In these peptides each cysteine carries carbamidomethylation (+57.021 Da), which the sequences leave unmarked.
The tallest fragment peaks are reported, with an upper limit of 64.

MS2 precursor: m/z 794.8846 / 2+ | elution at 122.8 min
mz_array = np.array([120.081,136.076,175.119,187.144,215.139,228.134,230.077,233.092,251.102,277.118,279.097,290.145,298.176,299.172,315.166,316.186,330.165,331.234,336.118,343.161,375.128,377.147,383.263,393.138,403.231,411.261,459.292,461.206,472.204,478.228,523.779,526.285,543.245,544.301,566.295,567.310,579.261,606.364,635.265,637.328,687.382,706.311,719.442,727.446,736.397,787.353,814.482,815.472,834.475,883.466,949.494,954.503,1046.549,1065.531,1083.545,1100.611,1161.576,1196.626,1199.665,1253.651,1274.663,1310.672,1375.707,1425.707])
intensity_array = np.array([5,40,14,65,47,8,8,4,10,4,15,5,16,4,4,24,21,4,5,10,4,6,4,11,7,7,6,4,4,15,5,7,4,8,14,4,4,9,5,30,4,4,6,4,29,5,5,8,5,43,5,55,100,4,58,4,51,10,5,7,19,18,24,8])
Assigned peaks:
120.081: imm(F)
136.076: imm(Y)
175.119: y1
228.134: internal GGL
230.077: internal DGG
251.102: a2
279.097: b2
290.145: y2
336.118: b3
343.161: internal DGGL
375.128: b4-H2O
393.138: b4
403.231: y3
566.295: y4
635.265: b6
637.328: y5
736.397: y6
883.466: y7
954.503: y8
1065.531: y9-H2O
1083.545: y9
1196.626: y10
1253.651: y11
1310.672: y12
1425.707: y13
Putative peptide: YDGGLEAFVAYLDR [0.99]
Modified residues: none
Elemental formula: C73H105N17O23
Calculated monoisotopic mass: 1587.7569 Da
Precursor mass error: -1.4 ppm
Explained intensity: 45%
Bonds covered: 13 of 13
Observed mass: 1587.755 Da
Order not fixed by the main ion series: none
Likely interfering peptide: TLTLDPDDIFGAALK [z=2] - b2 215.139, b3 316.186, y3 331.234, y5 459.292, y6 606.364, y7 719.442, y8 834.475, y9 949.494, y10 1046.549, y11 1161.576, y12 1274.663, y13 1375.707

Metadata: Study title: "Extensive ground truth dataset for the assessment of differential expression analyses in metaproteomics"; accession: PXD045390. Peptides were generated by digestion with trypsin. Fragmentation: HCD; instrument: Orbitrap Exploris 480.